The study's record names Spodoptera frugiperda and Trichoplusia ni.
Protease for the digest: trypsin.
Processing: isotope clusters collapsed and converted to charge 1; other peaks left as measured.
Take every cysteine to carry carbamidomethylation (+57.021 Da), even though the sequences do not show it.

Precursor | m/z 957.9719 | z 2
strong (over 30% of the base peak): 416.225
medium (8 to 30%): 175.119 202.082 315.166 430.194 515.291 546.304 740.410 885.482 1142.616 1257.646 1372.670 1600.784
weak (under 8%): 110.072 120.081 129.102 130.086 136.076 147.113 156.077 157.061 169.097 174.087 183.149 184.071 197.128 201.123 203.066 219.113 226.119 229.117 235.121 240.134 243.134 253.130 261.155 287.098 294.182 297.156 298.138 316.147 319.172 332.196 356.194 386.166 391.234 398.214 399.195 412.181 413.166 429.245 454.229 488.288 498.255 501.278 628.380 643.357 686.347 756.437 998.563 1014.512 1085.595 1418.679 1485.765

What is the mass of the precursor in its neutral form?
Subtract 1.00728 from the m/z and multiply the result by 2: 1913.929 Da.

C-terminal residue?
Arginine, R.

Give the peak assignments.
y1	175.119
y3	319.172
y4	416.225
y5	515.291
y6	628.380
y7	756.437
y8	885.482
y9	998.563
y10	1085.595
y11	1142.616
y12	1257.646
y13	1372.670
y14	1485.765
y15	1600.784
b2	202.082
b3	315.166
b4	430.194
y4-18	398.214
y4-17	399.195
b2-18	184.071
b3-18	297.156
b3-17	298.138
b4-18	412.181
b4-17	413.166
a2	174.087
int(VP)	197.128
int(SL)	201.123
int(LD)	229.117
int(IE)	243.134

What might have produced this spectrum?
NSLDIDDGSIEQLVPGSR
Confidence: 99%